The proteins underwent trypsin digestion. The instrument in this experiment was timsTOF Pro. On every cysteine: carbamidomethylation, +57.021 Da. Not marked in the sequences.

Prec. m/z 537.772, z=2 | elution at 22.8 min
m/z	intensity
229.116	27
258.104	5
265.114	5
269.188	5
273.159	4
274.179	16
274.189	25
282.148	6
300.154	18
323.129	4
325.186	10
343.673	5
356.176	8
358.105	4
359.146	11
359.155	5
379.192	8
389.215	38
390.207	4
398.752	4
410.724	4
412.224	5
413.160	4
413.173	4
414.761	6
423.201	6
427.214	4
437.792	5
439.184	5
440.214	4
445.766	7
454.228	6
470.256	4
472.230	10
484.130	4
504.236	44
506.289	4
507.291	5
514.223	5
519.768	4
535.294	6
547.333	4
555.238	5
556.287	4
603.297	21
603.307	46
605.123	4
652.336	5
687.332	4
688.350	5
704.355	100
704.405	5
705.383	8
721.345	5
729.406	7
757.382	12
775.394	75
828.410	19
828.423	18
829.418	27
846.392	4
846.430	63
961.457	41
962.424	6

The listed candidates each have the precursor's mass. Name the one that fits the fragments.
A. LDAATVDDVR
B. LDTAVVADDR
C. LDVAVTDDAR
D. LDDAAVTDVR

A = LDAATVDDVR. Per candidate, the matched b and y ions number 10 for A, 3 for B, 3 for C and 5 for D.

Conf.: 99%
Explained peaks:
229.12  b2
274.19  y2
282.15  b3-H2O
300.15  b3
343.67  y6-H2O²⁺
359.16  DAAT internal
379.19  y7-H2O²⁺
389.22  y3
454.23  b5-H2O
472.23  y9-H2O²⁺
504.24  y4
603.31  y5
687.33  y6-NH3
704.36  y6
757.38  y7-H2O
775.39  y7
828.42  y8-H2O
846.43  y8
961.46  y9